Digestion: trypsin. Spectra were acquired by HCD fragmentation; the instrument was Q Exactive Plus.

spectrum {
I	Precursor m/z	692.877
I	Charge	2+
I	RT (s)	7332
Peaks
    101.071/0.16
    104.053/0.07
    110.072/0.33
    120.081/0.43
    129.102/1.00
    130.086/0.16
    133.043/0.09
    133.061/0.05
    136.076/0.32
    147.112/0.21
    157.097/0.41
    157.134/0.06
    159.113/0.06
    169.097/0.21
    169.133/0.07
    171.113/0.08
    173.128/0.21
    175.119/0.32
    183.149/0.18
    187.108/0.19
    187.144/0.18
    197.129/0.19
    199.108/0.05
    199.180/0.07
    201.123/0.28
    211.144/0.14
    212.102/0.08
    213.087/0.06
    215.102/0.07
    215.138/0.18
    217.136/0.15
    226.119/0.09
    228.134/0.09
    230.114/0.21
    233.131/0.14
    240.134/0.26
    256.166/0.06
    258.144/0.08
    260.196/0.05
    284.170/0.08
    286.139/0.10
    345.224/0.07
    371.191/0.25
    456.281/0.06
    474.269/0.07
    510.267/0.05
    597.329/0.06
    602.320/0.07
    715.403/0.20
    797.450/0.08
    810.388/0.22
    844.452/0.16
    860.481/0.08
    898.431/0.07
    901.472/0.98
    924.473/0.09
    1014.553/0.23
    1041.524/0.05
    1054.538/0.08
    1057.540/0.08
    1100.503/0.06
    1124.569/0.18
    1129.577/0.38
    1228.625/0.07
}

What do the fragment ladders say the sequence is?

With a charge of 2+, the precursor at m/z 692.877 amounts to 1383.739 Da as a neutral molecule.

y series, read from the C-terminus, beginning at water plus a proton (19.018):
y1 175.119: +156.101 = R
y3 345.224: +170.105 = a gap, perhaps A + V, or G + L/I
y4 474.269: +129.045 = E
y5 602.320: +128.051 = Q
y6 715.403: +113.083 = L/I
y7 844.452: +129.049 = E
y8 901.472: +57.020 = G
y9 1014.553: +113.081 = L/I
y10 1129.577: +115.024 = D
Spacing between the final y ion and MH+: 255.17 = a gap, perhaps R + V

b ions: N-terminus first, starting mass one proton (1.007):
b? 157.097: +156.090 = a gap, perhaps R, or G + V
b? 256.166: +99.069 = V
b? 371.191: +115.025 = D

Combined: (156.090 Da)VDLGELQE(170.105 Da)R. These steps give only the mass of each gap. I and L are not distinguished.

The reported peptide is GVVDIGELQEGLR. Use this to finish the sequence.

Gap 156.090 -> GV (156.090)
Gap 170.105 -> GL (170.106)
Peptide mass: 1383.736 Da (calculated).

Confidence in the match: 0.99
Assigned peaks: 175.119 y1+, 345.224 y3+, 474.269 y4+, 602.320 y5+, 715.403 y6+, 844.452 y7+, 901.472 y8+, 1014.553 y9+, 1129.577 y10+, 157.097 b2+, 256.166 b3+, 371.191 b4+, 129.102 a2+, 286.139 internal DIG, 101.071 imm. Q